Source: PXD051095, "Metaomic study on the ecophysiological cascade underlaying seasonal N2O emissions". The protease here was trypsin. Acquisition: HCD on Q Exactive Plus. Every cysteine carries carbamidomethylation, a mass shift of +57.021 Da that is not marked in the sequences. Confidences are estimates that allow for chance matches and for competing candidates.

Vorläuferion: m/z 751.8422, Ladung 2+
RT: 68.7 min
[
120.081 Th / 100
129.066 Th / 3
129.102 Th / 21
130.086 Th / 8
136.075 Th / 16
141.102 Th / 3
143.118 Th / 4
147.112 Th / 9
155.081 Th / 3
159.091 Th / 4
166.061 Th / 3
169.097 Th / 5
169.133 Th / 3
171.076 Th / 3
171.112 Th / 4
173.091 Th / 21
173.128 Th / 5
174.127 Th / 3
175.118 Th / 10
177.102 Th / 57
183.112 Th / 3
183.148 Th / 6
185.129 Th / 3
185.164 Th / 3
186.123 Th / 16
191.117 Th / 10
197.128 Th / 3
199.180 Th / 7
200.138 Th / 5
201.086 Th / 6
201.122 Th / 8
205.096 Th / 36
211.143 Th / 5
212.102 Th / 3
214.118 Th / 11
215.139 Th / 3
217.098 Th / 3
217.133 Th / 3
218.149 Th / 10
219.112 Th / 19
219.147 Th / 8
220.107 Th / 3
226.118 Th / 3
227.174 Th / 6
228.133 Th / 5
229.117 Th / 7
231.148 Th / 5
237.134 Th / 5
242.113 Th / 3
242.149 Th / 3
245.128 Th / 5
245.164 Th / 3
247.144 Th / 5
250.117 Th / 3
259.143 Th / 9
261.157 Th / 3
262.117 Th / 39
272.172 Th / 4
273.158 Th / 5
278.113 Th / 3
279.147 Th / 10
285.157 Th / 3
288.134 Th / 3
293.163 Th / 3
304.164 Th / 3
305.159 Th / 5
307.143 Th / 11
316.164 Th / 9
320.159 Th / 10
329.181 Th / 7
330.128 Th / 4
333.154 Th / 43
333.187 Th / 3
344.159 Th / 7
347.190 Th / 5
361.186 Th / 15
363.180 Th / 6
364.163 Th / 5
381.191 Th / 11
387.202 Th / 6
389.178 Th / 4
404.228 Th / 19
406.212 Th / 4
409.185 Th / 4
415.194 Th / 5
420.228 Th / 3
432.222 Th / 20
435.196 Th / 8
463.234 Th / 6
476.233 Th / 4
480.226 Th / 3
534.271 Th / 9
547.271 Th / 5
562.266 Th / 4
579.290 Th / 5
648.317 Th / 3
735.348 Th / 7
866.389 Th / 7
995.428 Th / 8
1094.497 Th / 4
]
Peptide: GFGFVEMSTAEEAK
Conf.: 99%
Modified residues: none
Calculated mass: 1501.6759 Da
Precursor error: -4.0 ppm
Protein match: RNA-binding protein (rbpA, B3U4S4)
Protein positions: 45-58
Neutral mass: 1501.670 Da
Ion assignments: 147.112 is y1+, 218.149 is y2+, 347.190 is y3+, 476.233 is y4+, 547.271 is y5+, 648.317 is y6+, 735.348 is y7+, 866.389 is y8+, 995.428 is y9+, 1094.497 is y10+, 205.096 is b2+, 262.117 is b3+, 409.185 is b4+, 129.102 is y1-H2O+, 130.086 is y1-NH3+, 200.138 is y2-H2O+, 201.122 is y2-NH3+, 329.181 is y3-H2O+, 177.102 is a2+, 381.191 is a4+, 304.164 is int. GFV, 330.128 is int. AEE, 120.081 is imm(F)